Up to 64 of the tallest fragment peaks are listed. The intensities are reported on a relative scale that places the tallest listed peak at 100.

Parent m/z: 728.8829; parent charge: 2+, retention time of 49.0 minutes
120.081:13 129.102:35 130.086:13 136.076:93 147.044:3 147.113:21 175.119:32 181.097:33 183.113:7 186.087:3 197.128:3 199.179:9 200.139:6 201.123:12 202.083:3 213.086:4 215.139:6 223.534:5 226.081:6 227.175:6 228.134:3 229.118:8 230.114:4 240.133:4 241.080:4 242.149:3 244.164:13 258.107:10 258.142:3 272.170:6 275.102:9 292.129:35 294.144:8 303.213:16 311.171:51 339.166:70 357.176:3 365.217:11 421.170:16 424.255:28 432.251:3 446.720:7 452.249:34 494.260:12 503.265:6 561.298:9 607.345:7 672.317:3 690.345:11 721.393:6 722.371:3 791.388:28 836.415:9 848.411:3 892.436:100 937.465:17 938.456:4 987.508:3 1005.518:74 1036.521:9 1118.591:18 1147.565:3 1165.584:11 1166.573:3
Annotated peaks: 175.12 [y1 +R]; 303.21 [y2 +K]; 432.25 [y3 +E]; 561.30 [y4 +E]; 690.35 [y5 +E]; 791.39 [y6 +T]; 892.44 [y7 +T]; 446.72 [y7++]; 1005.52 [y8 +I]; 503.27 [y8++]; 226.08 [b2 +[-17.0265]-QN]; 339.17 [b3 +I]; 452.25 [b4 +I]; 987.51 [y8-H2O]; 494.26 [y8-H2O++]; 607.35 [y10-H2O++]; 311.17 [a3]; 424.26 [a4]; 197.13 [IT-H2O internal]; 199.18 [II-CO internal]; 200.14 [NI-CO internal]; 215.14 [IT internal]; 227.18 [II internal]; 228.13 [NI internal]; 240.13 [EK-H2O internal]; 258.14 [EK internal]
ID: [-17.0265]-QNIIITTEEEKR, 99%
Mods: cyclisation to pyroglutamate on the N-terminus; Calculated mass: 1455.7569 Da; Error: -3.9 ppm; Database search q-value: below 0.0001; Residues whose order the peaks leave open: Q1-N2

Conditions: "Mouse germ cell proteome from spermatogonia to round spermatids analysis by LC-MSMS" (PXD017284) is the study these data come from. Organism: Mus musculus. Digestion of the proteins employed trypsin. MS instrument: Q Exactive HF | fragmentation: HCD.